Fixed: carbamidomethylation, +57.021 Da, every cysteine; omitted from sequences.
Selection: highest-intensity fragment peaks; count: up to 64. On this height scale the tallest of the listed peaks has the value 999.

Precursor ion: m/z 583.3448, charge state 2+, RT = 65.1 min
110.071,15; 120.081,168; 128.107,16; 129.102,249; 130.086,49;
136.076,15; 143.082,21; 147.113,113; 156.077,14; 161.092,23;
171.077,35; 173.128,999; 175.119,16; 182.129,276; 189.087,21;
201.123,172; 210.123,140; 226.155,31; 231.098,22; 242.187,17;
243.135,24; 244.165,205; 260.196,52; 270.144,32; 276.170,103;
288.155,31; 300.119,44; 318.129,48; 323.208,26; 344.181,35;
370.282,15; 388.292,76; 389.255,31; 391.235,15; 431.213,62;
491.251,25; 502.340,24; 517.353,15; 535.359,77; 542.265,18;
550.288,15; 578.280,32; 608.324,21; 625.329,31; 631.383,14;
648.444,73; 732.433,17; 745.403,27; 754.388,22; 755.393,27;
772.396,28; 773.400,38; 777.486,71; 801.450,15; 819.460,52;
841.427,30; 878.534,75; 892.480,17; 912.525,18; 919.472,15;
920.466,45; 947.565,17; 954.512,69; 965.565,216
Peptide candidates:
1) SLSTELFKIK: 50%
2) SLSTELFKLK: 50%
The I/L forms fit the peaks equally well.
Measured neutral mass: 1164.675 Da
Assigned peaks, assuming the first: 147.11 y1; 260.20 y2; 388.29 y3; 535.36 y4; 648.44 y5; 777.49 y6; 878.53 y7; 965.57 y8; 201.12 b2; 288.16 b3; 129.10 y1-H2O; 130.09 y1-NH3; 242.19 y2-H2O; 370.28 y3-H2O; 517.35 y4-H2O; 270.14 b3-H2O; 173.13 a2; 161.09 int. ST-CO; 171.08 int. ST-H2O; 189.09 int. ST; 231.10 int. TE; 243.14 int. EL; 276.17 int. FK; 300.12 int. STE-H2O; 318.13 int. STE; 344.18 int. TEL; 389.26 int. LFK; 431.21 int. LSTE; 491.25 int. TELF; 502.34 int. LFKI; 120.08 immonium F

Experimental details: Sample species: Homo sapiens. The sample: clinical group: histologically normal; time: adult; material: heart; extract: basic reversed-phase peptide fractionation; method: basic reversed-phase fractionation, LTQ Orbitrap Elite; fraction: 18. Digestion protease: trypsin. The data were collected using HCD fragmentation.